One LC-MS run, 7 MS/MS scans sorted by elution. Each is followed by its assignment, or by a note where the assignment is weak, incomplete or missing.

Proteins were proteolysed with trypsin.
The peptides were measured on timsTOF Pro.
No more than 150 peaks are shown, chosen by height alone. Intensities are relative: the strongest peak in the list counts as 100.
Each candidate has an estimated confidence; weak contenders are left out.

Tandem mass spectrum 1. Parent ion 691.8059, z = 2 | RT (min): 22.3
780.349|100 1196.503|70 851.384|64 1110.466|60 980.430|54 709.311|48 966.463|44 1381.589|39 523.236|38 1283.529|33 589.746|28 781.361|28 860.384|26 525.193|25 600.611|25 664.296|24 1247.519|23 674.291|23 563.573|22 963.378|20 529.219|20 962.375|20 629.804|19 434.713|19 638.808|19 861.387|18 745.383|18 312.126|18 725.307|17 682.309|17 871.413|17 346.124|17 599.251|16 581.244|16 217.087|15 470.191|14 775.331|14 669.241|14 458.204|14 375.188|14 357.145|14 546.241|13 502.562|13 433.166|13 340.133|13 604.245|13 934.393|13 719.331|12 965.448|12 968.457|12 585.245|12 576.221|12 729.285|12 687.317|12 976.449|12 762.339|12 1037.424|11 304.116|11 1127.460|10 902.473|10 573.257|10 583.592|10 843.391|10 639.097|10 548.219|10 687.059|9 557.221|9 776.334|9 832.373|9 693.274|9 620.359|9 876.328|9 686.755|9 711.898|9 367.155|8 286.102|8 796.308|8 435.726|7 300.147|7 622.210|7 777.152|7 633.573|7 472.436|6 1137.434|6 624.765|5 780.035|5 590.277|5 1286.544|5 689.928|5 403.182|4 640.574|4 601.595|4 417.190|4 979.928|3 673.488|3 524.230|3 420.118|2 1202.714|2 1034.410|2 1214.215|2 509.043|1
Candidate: VSSEEAAWSSN(+0.98)SK (0.90)
PTMs: deamidation on N11 | Monoisotopic mass: 1381.5998 Da | Neutral mass: 1381.597 Da
Labelled peaks: 780.349: y(7)+ | 1196.503: y(11)+ | 851.384: y(8)+ | 980.430: y(9)+ | 709.311: y(6)+ | 523.236: y(5)+ | 1283.529: y(12)+ | 589.746: y(11)-H2O++ | 860.384: b(8)+ | 674.291: b(7)+ | 861.387: b(8)+ 13C | 346.124: internal SEE | 458.204: internal EAAW | 375.188: a(4)+ | 546.241: y(10)-H2O++ | 585.245: b(6)-H2O+ | 762.339: y(7)-H2O+ | 403.182: b(4)+ | 417.190: y(8)-H2O++

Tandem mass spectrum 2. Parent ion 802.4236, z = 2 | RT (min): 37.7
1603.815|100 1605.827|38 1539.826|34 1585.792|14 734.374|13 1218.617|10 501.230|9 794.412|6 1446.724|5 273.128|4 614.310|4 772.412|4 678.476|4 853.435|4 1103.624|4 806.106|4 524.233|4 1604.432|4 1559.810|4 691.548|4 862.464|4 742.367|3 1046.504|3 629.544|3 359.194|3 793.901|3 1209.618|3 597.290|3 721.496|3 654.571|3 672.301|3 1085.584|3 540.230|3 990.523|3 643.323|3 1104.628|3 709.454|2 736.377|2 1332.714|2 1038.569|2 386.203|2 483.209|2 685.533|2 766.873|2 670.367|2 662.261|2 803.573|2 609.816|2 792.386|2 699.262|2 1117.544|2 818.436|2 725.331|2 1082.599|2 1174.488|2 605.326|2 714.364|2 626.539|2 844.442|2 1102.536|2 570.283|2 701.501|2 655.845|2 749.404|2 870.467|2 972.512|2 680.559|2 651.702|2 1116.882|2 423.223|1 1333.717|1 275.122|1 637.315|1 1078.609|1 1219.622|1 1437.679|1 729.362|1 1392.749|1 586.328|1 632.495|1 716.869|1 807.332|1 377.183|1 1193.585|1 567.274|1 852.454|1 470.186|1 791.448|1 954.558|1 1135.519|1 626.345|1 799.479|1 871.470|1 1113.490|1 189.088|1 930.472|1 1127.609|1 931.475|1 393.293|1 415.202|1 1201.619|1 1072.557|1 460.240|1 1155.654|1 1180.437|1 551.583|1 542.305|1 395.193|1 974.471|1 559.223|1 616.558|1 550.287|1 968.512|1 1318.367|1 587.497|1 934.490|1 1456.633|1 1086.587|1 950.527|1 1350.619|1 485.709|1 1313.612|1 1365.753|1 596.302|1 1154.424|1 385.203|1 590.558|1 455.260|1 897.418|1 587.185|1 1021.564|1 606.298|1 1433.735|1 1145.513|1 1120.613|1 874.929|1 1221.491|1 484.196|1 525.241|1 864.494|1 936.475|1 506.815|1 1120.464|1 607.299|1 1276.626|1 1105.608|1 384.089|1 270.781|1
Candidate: (+57.02)-TNLDLQKPLETM(+15.99)K (0.65) or another sequence or form (0.35)
Neutral mass: 1602.833 Da
Labelled peaks: 1603.815: parent+ | 734.374: y(6)+ | 1218.617: y(10)+ | 501.230: b(4)+ | 614.310: b(5)+ | 853.435: b(7)-NH3+ | 1103.624: y(9)+ | 524.233: y(4)+ | 862.464: y(7)+ | 742.367: b(6)+ | 793.901: parent-NH3++ | 1209.618: b(10)+ | 597.290: b(5)-NH3+ | 1085.584: y(9)-H2O+ | 990.523: y(8)+ | 1104.628: y(9)+ 13C | 386.203: b(3)+ | 483.209: b(4)-H2O+ | 609.816: y(10)++ | 725.331: b(6)-NH3+ | 605.326: b(10)++ | 714.364: y(12)-H2O++ | 844.442: y(7)-H2O+ | 655.845: b(11)++ | 870.467: b(7)+ | 972.512: y(8)-H2O+ | 423.223: y(7)-NH3++ | 637.315: y(5)+ | 1219.622: y(10)+ 13C | 729.362: b(12)++ | 377.183: y(3)-H2O+ | 852.454: b(7)-H2O+ | 871.470: b(7)+ 13C | 1201.619: y(10)-NH3+ | 460.240: y(4)-CH4SO+ | 395.193: y(3)+ | 1086.587: y(9)-H2O+ 13C | 596.302: b(5)-H2O+ | 484.196: b(4)-NH3+ | 525.241: y(4)+ 13C

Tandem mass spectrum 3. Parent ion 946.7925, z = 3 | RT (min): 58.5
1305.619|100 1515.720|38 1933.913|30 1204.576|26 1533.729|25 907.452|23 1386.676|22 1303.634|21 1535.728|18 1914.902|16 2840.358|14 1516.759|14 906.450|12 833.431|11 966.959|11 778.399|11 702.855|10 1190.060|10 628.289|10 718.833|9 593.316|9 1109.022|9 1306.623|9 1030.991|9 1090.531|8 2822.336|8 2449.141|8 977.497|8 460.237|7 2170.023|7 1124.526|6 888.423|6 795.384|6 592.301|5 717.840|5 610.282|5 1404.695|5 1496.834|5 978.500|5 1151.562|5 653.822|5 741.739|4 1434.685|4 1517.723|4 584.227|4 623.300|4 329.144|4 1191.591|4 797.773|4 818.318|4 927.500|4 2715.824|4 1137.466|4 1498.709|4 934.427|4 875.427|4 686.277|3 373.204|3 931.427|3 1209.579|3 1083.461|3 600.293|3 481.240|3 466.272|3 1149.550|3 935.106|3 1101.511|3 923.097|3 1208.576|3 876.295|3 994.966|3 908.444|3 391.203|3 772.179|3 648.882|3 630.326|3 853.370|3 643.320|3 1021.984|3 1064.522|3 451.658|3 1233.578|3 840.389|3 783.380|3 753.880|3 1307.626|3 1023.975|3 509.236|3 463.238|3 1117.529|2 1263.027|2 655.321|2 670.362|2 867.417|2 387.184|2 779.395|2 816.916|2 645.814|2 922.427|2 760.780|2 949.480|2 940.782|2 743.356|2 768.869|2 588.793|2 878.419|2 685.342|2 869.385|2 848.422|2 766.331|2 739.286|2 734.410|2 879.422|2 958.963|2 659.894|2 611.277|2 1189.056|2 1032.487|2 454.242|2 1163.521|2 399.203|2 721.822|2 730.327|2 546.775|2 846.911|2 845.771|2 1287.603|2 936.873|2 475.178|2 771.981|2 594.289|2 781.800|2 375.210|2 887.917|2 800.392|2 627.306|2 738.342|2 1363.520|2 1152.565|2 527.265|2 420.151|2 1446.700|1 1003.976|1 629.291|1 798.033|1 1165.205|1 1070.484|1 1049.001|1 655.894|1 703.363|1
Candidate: NYLAPNSTASVSTQTVQSTQLPC(+57.02)NTR (0.35) or another sequence or form (0.65)
Neutral mass: 2837.356 Da
Labelled peaks: 1515.720: y(13)-NH3+ | 1933.913: b(19)-NH3+ | 1204.576: y(10)+ | 1386.676: y(12)-H2O+ | 1303.634: y(11)+ | 1535.728: b(15)+ | 702.855: y(12)++ | 1030.991: y(19)-H2O++ | 2449.141: b(23)+ | 888.423: y(7)+ | 1404.695: y(12)+ | 1434.685: b(14)+ | 1517.723: b(15)-H2O+ | 1101.511: b(11)-NH3+ | 391.203: b(3)+ | 643.320: y(11)-H2O++ | 655.321: b(6)-H2O+ | 940.782: parent-H2O+++ | 743.356: y(6)-NH3+ | 1189.056: y(22)++ | 703.363: y(12)++ 13C

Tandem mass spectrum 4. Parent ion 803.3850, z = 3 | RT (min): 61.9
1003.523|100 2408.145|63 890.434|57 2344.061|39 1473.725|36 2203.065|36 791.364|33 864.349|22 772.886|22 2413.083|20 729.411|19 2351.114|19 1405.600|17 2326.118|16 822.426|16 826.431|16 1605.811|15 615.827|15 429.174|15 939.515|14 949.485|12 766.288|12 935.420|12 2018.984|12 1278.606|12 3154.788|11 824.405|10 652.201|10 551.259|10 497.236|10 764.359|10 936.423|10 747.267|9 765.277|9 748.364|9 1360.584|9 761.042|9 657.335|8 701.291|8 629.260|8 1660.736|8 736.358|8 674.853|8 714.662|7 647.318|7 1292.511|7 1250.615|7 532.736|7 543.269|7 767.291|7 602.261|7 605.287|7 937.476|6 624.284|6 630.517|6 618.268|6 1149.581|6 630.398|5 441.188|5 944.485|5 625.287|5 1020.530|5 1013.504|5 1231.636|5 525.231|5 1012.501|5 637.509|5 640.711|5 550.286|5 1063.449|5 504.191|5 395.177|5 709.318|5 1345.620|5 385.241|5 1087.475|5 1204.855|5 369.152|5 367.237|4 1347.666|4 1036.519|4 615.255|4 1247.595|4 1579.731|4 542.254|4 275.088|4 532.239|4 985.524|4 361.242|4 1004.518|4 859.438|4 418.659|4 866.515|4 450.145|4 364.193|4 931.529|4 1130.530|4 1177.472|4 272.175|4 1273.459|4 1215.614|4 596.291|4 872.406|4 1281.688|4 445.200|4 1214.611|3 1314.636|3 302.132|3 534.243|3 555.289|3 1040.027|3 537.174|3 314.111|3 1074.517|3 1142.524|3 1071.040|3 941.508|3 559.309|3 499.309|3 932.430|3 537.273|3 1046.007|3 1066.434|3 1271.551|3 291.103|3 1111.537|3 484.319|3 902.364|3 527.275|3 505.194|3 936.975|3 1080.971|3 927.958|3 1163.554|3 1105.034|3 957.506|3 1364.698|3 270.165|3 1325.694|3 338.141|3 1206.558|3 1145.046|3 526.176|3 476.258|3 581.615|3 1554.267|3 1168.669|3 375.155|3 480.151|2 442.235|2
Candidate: GMGGAM(+31.99)DLVAGADNIIVTM(+15.99)THASK (0.30) or GM(+31.99)GGAMDLVAGADNIIVTM(+15.99)THASK (0.10) or another sequence or form (0.60)
Positional isomers that this scan does not fully resolve.
Neutral mass: 2407.133 Da
Labelled peaks under the best match: 1003.523: y(9)+ | 890.434: y(8)+ | 1473.725: y(14)+ | 791.364: y(7)+ | 864.349: b(9)+ | 772.886: y(15)++ | 2351.114: y(23)+ | 1405.600: b(15)+ | 822.426: y(16)++ | 826.431: y(8)-CH4SO+ | 615.827: y(11)++ | 939.515: y(9)-CH4SO+ | 652.201: b(7)+ | 764.359: y(15)-NH3++ | 747.267: b(8)-H2O+ | 765.277: b(8)+ | 1292.511: b(14)+ | 550.286: y(10)-NH3++ | 1063.449: b(12)+ | 985.524: y(9)-H2O+ | 1004.518: y(9)+ 13C | 537.174: b(6)+ | 927.958: y(18)-NH3++ | 442.235: y(4)+

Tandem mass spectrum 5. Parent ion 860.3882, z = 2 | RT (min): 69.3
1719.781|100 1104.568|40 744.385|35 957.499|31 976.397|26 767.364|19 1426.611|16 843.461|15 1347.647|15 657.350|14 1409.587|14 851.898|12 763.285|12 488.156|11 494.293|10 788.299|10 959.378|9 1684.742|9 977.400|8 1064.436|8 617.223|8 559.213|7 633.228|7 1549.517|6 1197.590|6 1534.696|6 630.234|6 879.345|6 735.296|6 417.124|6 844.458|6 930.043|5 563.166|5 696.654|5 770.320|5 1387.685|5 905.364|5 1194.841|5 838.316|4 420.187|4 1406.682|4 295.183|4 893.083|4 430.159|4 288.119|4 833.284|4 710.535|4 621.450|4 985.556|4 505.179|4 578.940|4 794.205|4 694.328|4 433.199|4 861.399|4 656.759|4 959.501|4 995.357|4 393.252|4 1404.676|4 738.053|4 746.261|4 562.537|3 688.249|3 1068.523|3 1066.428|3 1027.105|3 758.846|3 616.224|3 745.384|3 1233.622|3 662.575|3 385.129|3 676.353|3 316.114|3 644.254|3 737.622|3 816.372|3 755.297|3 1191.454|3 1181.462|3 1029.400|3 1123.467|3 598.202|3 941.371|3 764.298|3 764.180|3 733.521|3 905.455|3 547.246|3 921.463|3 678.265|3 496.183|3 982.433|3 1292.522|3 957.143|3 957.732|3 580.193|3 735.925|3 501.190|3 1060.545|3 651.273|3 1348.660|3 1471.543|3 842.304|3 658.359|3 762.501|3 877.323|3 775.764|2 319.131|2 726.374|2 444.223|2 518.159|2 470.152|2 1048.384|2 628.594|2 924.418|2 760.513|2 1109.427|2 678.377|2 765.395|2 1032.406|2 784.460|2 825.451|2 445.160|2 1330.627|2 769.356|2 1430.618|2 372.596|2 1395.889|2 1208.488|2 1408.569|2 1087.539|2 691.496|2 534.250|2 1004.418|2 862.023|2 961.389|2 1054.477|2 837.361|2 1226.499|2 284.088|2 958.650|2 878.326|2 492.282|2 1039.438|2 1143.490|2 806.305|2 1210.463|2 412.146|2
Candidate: ADEGDQFNVSYTVKF (0.99)
PTMs: none | Monoisotopic mass: 1718.7788 Da | Neutral mass: 1718.762 Da
Labelled peaks: 1719.781: parent+ | 1104.568: y(9)+ | 744.385: y(6)+ | 957.499: y(8)+ | 976.397: b(9)+ | 767.364: y(13)++ | 1426.611: b(13)+ | 843.461: y(7)+ | 1347.647: y(11)+ | 657.350: y(5)+ | 1409.587: b(13)-NH3+ | 851.898: parent-NH3++ | 763.285: b(7)+ | 488.156: b(5)+ | 494.293: y(4)+ | 959.378: b(9)-NH3+ | 977.400: b(9)+ 13C | 735.296: a(7)+ | 417.124: internal DEGD | 844.458: y(7)+ 13C | 288.119: a(3)+ | 694.328: y(12)-NH3++ | 393.252: y(3)+ | 1404.676: y(12)+ | 746.261: b(7)-NH3+ | 758.846: y(13)-NH3++ | 616.224: b(6)+ | 745.384: y(6)+ 13C | 316.114: b(3)+ | 816.372: y(14)-NH3++ | 598.202: b(6)-H2O+ | 1348.660: y(11)+ 13C | 658.359: y(5)+ 13C | 877.323: b(8)+ | 726.374: y(6)-H2O+ | 470.152: b(5)-H2O+ | 825.451: y(7)-H2O+ | 1330.627: y(11)-NH3+ | 769.356: b(14)-NH3++ | 1208.488: b(11)-H2O+ | 1408.569: b(13)-H2O+ | 1087.539: y(9)-NH3+ | 1226.499: b(11)+ | 878.326: b(8)+ 13C | 492.282: internal YTVK

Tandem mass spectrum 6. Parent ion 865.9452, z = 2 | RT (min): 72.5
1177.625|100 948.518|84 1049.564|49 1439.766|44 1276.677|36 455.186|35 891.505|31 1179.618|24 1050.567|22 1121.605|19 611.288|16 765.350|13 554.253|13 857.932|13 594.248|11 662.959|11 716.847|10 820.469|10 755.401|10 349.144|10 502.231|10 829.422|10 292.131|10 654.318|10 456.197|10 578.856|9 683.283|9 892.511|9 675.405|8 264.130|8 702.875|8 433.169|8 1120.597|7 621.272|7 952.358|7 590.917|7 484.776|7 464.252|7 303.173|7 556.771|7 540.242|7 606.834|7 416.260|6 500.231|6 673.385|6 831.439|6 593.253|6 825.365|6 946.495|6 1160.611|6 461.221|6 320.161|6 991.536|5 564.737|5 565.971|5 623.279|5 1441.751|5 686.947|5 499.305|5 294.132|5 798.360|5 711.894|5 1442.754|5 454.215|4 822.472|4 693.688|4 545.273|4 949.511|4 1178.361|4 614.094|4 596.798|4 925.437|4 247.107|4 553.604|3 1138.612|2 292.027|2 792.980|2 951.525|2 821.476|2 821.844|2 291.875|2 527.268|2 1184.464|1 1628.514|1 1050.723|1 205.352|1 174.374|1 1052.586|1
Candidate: (+57.02)-YAYVGATGAFGTVLAGR (0.70) or another sequence or form (0.30)
Neutral mass: 1729.876 Da
Labelled peaks: 1177.625: y(13)+ | 948.518: y(10)+ | 1049.564: y(11)+ | 1439.766: y(15)+ | 1276.677: y(14)+ | 455.186: b(3)+ | 891.505: y(9)+ | 1050.567: y(11)+ 13C | 611.288: b(5)+ | 765.350: b(7)-H2O+ | 554.253: b(4)+ | 820.469: y(8)+ | 292.131: b(2)+ | 892.511: y(9)+ 13C | 264.130: a(2)+ | 1120.597: y(12)+ | 303.173: y(3)+ | 416.260: y(4)+ | 673.385: y(7)+ | 1160.611: y(13)-NH3+ | 320.161: internal YVG | 821.476: y(8)+ 13C

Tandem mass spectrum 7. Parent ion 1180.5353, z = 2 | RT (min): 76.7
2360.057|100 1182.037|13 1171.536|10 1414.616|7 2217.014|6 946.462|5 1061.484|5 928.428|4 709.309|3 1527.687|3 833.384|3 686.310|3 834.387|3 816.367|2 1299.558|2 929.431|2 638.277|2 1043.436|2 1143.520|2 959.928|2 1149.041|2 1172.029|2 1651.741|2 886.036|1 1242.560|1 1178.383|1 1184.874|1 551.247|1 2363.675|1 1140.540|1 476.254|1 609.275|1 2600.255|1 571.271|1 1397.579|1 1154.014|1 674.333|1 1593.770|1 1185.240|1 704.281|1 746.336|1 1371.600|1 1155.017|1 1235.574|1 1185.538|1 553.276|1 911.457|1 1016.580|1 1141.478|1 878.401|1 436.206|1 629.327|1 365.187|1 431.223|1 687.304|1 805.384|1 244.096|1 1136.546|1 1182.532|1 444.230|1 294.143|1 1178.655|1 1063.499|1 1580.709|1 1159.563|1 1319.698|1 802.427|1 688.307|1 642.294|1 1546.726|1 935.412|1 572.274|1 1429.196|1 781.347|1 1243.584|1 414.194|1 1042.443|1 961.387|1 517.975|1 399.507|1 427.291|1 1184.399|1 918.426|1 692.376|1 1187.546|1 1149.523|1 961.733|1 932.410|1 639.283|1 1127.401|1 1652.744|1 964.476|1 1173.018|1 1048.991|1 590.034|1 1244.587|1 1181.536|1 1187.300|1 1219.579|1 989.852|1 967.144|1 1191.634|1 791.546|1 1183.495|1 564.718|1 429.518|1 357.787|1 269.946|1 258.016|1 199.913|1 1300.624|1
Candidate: GSGAGIQDFIN(+0.98)GTVDFAASDAAM(+15.99)K (0.90)
PTMs: deamidation on N11 and oxidation on M23 | Monoisotopic mass: 2359.0638 Da | Neutral mass: 2359.056 Da
Labelled peaks: 2360.057: parent+ | 1171.536: parent-H2O++ | 1414.616: y(14)+ | 946.462: b(10)+ | 1061.484: b(11)+ | 709.309: y(7)+ | 1527.687: y(15)+ | 833.384: b(9)+ | 686.310: b(8)+ | 834.387: b(9)+ 13C | 816.367: b(9)-NH3+ | 1299.558: y(13)+ | 638.277: y(6)+ | 1143.520: y(23)-NH3++ | 1172.029: parent-H2O++ 13C | 1651.741: b(17)+ | 1242.560: y(12)+ | 551.247: y(5)+ | 571.271: b(7)+ | 1397.579: y(14)-NH3+ | 553.276: b(7)-H2O+ | 365.187: y(3)+ | 805.384: a(9)+ | 294.143: y(2)+ | 1580.709: b(16)+ | 572.274: b(7)+ 13C | 414.194: internal GIQD | 1042.443: y(10)+ | 639.283: y(6)+ 13C | 1652.744: b(17)+ 13C | 1300.624: b(14)-H2O+